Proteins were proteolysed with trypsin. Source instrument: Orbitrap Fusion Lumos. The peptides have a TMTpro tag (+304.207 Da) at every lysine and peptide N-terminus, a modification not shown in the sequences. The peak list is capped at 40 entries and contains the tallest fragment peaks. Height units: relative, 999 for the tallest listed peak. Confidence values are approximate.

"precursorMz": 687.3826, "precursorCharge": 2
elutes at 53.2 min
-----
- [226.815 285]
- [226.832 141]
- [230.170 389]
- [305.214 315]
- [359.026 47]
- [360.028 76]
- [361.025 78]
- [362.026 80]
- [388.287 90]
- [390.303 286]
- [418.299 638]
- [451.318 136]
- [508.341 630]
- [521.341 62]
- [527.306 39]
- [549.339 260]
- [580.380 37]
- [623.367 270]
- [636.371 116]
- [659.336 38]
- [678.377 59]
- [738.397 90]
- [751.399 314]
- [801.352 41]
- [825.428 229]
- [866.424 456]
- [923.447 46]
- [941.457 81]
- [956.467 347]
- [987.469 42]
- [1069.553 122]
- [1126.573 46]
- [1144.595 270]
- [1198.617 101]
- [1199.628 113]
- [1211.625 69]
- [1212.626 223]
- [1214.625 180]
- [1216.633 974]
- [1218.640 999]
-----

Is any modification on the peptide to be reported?
The answer is no.

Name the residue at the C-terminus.
Lysine (K)

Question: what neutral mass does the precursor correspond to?
A neutral mass of 1372.751 Da follows from (m/z − 1.00728) × 2.

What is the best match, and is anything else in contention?
1. LMSDDGK, 0.99

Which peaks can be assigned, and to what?
451.318  y1+
508.341  y2+
623.367  y3+
738.397  y4+
825.428  y5+
956.467  y6+
418.299  b1+
549.339  b2+
636.371  b3+
751.399  b4+
866.424  b5+
923.447  b6+
390.303  a1+
521.341  a2+
678.377  p-H2O++
305.214  tag ion

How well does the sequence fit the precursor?
With a calculated m/z of 687.3831, the error comes to -0.8 ppm.

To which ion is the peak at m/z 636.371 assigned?
Ion: b3+. m/z: 636.371. Corresponds to the first 3 residues (LMS), charge 1+.

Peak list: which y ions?
y1, y2, y3, y4, y5 and y6.